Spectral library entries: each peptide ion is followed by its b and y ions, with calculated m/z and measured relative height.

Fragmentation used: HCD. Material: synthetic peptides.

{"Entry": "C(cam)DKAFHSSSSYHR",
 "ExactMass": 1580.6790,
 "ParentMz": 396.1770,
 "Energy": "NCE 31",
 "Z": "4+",
 "x": [156.593, 175.119, 238.124, 276.065, 281.640, 312.178, 320.814, 325.156, 368.672, 369.837, 380.166, 393.516, 404.160, 412.188, 423.682, 467.198, 475.241, 480.718, 510.714, 554.252, 562.273, 589.771, 622.265, 649.305, 736.337, 823.369],
 "int": [170, 639, 80, 150, 80, 999, 270, 200, 150, 50, 140, 70, 40, 230, 100, 80, 370, 160, 50, 30, 360, 70, 70, 380, 220, 240],
 "annotation": ["y2(2+)", "y1", "y3(2+)", "b2", "y4(2+)", "y2", "y8(3+)", "y5(2+)", "y6(2+)", "y9(3+)", "b6(2+)", "y10(3+)", "b3", "y7(2+)", "b7(2+)", "b8(2+)", "y3", "y8(2+)", "b9(2+)", "y9(2+)", "y4", "y10(2+)", "b5", "y5", "y6", "y7"]}

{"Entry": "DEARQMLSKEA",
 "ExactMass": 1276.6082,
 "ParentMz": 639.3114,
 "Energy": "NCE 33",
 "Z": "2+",
 "x": [219.098, 245.077, 300.640, 316.114, 347.193, 366.161, 422.703, 434.225, 466.219, 472.215, 481.758, 517.277, 530.266, 547.309, 581.798, 594.788, 600.274, 731.314, 844.398, 931.430, 962.509, 1033.546, 1059.525],
 "int": [70, 180, 40, 30, 280, 30, 20, 160, 40, 170, 10, 110, 40, 30, 80, 999, 160, 420, 769, 669, 20, 20, 250],
 "annotation": ["y2", "b2", "b5(2+)", "b3", "y3", "b6(2+)", "b7(2+)", "y4", "b8(2+)", "b4", "y8(2+)", "y9(2+)", "b9(2+)", "y5", "y10(2+)", "b10(2+)", "b5", "b6", "b7", "b8", "y8", "y9", "b9"]}

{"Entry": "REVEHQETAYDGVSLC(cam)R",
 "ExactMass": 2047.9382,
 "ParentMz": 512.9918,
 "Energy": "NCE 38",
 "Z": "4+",
 "x": [175.119, 224.620, 268.136, 326.164, 335.150, 385.219, 390.193, 448.234, 454.715, 505.239, 514.262, 535.266, 540.757, 622.289, 634.334, 651.321, 679.802, 691.356, 708.313, 779.379, 806.383, 908.422, 1080.507],
 "int": [150, 30, 20, 70, 280, 20, 270, 160, 270, 300, 140, 999, 220, 30, 40, 290, 70, 60, 50, 40, 30, 40, 20],
 "annotation": ["y1", "y3(2+)", "y4(2+)", "b5(2+)", "y2", "b3", "b6(2+)", "y3", "b7(2+)", "b8(2+)", "b4", "y4", "b9(2+)", "b10(2+)", "y5", "b5", "b11(2+)", "y6", "b12(2+)", "b6", "y7", "b7", "b9"]}

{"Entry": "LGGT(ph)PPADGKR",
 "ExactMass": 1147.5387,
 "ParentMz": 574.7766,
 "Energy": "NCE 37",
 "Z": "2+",
 "x": [171.113, 175.119, 228.134, 322.180, 360.235, 370.706, 546.299, 643.352, 740.405],
 "int": [130, 190, 90, 120, 410, 579, 90, 719, 999],
 "annotation": ["b2", "y1", "b3", "y6(2+)", "y3", "y7(2+)", "y5", "y6", "y7"]}

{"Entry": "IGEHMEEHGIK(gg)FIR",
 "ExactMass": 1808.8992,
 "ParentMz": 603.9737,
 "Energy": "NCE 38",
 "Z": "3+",
 "x": [171.113, 175.119, 288.203, 339.208, 435.271, 437.214, 482.203, 492.791, 510.714, 557.312, 568.255, 621.833, 677.409, 687.353, 697.297, 755.883, 790.493, 820.404, 826.340, 847.515, 848.915, 984.574, 1113.616, 1242.659, 1373.699],
 "int": [160, 629, 330, 70, 300, 90, 110, 240, 80, 100, 70, 70, 709, 310, 120, 220, 340, 50, 140, 999, 190, 350, 210, 240, 190],
 "annotation": ["b2", "y1", "y2", "y4(2+)", "y3", "b4", "b8(2+)", "y7(2+)", "b9(2+)", "y8(2+)", "b5", "y9(2+)", "y4", "y10(2+)", "b6", "y11(2+)", "y5", "y12(2+)", "b7", "y6", "y13(2+)", "y7", "y8", "y9", "y10"]}

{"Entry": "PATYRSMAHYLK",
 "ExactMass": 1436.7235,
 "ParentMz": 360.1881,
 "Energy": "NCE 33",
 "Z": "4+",
 "x": [147.113, 169.097, 212.134, 260.197, 270.145, 280.663, 295.158, 316.182, 338.674, 339.164, 381.702, 390.203, 404.195, 423.260, 423.885, 431.213, 439.713, 447.564, 503.269, 508.243, 560.319, 584.800, 589.309, 631.356, 635.324, 676.341, 807.382, 878.419, 1015.478],
 "int": [999, 250, 30, 559, 90, 160, 80, 30, 120, 60, 30, 140, 110, 400, 50, 30, 90, 40, 30, 130, 140, 190, 30, 100, 220, 60, 120, 360, 30],
 "annotation": ["y1", "b2", "y3(2+)", "y2", "b3", "y4(2+)", "b5(2+)", "y5(2+)", "b6(2+)", "b9(3+)", "y6(2+)", "y9(3+)", "b7(2+)", "y3", "y10(3+)", "b11(3+)", "b8(2+)", "y11(3+)", "y8(2+)", "b9(2+)", "y4", "y9(2+)", "b5", "y5", "y10(2+)", "b6", "b7", "b8", "b9"]}

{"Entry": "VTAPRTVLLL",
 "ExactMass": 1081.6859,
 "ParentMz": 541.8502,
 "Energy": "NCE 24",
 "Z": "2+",
 "x": [132.102, 201.123, 245.186, 272.160, 358.270, 363.219, 406.274, 419.761, 441.792, 476.303, 492.316, 525.314, 626.362, 725.430, 811.540, 838.515, 882.577, 951.599, 983.625],
 "int": [290, 200, 430, 20, 40, 60, 40, 390, 70, 370, 30, 10, 20, 160, 270, 999, 290, 450, 80],
 "annotation": ["y1", "b2", "y2", "b3", "y3", "b7(2+)", "y7(2+)", "b8(2+)", "y8(2+)", "b9(2+)", "y9(2+)", "b5", "b6", "b7", "y7", "b8", "y8", "b9", "y9"]}

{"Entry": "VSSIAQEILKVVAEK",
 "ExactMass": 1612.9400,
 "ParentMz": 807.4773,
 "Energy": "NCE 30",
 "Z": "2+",
 "x": [147.113, 187.108, 274.140, 276.155, 347.193, 387.224, 446.261, 458.261, 535.316, 545.329, 578.850, 584.850, 586.320, 614.369, 670.911, 673.424, 714.427, 715.362, 757.943, 786.508, 828.446, 899.592, 941.530, 1028.635, 1069.625, 1156.694, 1168.694, 1227.731, 1267.762, 1338.799, 1340.815, 1427.847, 1467.842],
 "int": [320, 140, 240, 260, 579, 120, 340, 140, 50, 320, 120, 50, 100, 490, 390, 420, 639, 130, 639, 529, 150, 440, 140, 679, 80, 699, 240, 999, 220, 90, 70, 80, 50],
 "annotation": ["y1", "b2", "b3", "y2", "y3", "b4", "y4", "b5", "b10(2+)", "y5", "y10(2+)", "b11(2+)", "b6", "y11(2+)", "y12(2+)", "y6", "y13(2+)", "b7", "y14(2+)", "y7", "b8", "y8", "b9", "y9", "b10", "y10", "b11", "y11", "b12", "b13", "y12", "y13", "b14"]}

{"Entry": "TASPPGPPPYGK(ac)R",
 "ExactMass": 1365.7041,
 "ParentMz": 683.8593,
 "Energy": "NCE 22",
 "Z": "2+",
 "x": [260.124, 357.177, 505.775, 511.251, 554.301, 597.817, 856.468, 913.489, 1010.542, 1107.595],
 "int": [10, 10, 20, 20, 999, 320, 40, 20, 70, 20],
 "annotation": ["b3", "b4", "y9(2+)", "b6", "y10(2+)", "y11(2+)", "y7", "y8", "y9", "y10"]}

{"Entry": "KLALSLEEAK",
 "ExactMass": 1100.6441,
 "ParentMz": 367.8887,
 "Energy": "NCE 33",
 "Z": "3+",
 "x": [147.113, 218.150, 242.186, 313.223, 347.193, 426.307, 476.235, 513.340, 589.319, 626.424, 676.351],
 "int": [999, 566, 57, 226, 151, 189, 396, 170, 151, 38, 38],
 "annotation": ["y1", "y2", "b2", "b3", "y3", "b4", "y4", "b5", "y5", "b6", "y6"]}

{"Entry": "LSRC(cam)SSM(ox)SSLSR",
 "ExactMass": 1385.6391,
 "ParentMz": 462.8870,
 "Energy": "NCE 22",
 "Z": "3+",
 "x": [201.123, 262.151, 275.153, 346.163, 348.671, 375.235, 392.187, 419.681, 462.267, 506.713, 549.299, 593.769, 604.287, 637.285, 691.319, 696.334, 838.355],
 "int": [132, 113, 38, 94, 245, 358, 38, 358, 679, 38, 999, 320, 113, 942, 245, 151, 38],
 "annotation": ["b2", "y2", "y5(2+)", "b6(2+)", "y6(2+)", "y3", "y7(2+)", "b7(2+)", "y4", "b9(2+)", "y5", "y10(2+)", "b5", "y11(2+)", "b6", "y6", "b7"]}

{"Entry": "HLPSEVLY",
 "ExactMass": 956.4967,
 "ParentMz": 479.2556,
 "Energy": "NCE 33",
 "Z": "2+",
 "x": [182.081, 251.150, 295.165, 435.235, 564.278, 663.346, 776.430],
 "int": [799, 839, 220, 40, 699, 999, 160],
 "annotation": ["y1", "b2", "y2", "b4", "b5", "b6", "b7"]}

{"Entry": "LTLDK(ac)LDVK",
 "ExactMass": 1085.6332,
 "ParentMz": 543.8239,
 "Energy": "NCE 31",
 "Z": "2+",
 "x": [147.113, 215.139, 246.181, 361.208, 436.758, 443.250, 474.292, 487.282, 644.398, 759.425, 841.467, 872.509, 973.556],
 "int": [110, 390, 240, 130, 190, 20, 120, 50, 240, 649, 30, 999, 480],
 "annotation": ["y1", "b2", "y2", "y3", "y7(2+)", "b4", "y4", "y8(2+)", "y5", "y6", "b7", "y7", "y8"]}